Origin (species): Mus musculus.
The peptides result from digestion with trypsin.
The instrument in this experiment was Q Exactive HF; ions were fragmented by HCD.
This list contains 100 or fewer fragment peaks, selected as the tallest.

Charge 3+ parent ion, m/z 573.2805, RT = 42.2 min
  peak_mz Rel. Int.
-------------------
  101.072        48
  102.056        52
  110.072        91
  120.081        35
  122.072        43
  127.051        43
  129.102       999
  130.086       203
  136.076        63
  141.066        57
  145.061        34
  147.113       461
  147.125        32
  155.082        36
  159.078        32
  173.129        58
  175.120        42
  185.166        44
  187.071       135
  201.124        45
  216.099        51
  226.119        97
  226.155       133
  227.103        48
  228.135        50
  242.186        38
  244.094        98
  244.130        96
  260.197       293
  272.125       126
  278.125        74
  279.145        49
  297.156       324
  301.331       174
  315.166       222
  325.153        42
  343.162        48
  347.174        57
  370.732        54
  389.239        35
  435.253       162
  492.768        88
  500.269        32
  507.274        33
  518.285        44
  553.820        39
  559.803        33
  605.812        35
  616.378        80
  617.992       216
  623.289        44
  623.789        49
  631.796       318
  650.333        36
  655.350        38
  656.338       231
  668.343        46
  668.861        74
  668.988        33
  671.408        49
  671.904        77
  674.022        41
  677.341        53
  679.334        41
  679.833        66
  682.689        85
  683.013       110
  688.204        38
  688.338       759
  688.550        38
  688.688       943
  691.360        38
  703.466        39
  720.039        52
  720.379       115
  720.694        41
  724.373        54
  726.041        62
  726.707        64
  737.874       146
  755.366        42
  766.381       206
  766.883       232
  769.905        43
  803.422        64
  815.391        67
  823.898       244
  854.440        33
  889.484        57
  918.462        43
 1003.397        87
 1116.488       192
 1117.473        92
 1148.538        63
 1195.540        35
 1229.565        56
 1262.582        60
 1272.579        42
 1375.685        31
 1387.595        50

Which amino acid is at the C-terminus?
Lysine, K.

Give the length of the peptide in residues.
Length: 15 residues.

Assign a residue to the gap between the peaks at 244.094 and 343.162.
A residue mass of 99.068, that of valine (V), matches the observed gap of 99.068.

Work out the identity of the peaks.
Imm-E = 102.056, y1-H2O = 129.102, y1-NH3 = 130.086, y1 = 147.113, a2 = 159.078, b2 = 187.071, a3 = 216.099, y2-H2O = 242.186, b3 = 244.094, y2 = 260.197, internal-N[+0.9840]GV = 272.125, a4 = 315.166, b4-H2O = 325.153, b4 = 343.162, y3 = 389.239, y4-H2O = 500.269, y4 = 518.285, y10-NH3++ = 623.289, y10-NH3++ 13C = 623.789, y10++ = 631.796, y11-H2O++ = 679.334, y11-NH3++ = 679.833, y11++ = 688.338, y12++ = 737.874, y13++ = 766.381, y13++ 13C = 766.883, y6 = 803.422, y14-NH3++ = 815.391, y14++ = 823.898, y7 = 918.462, y9 = 1148.538, y10 = 1262.582, y11 = 1375.685

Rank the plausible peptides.
AN[+0.9840]GVLNTEDREEEIK - 99%

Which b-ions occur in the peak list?
b2, b3 and b4.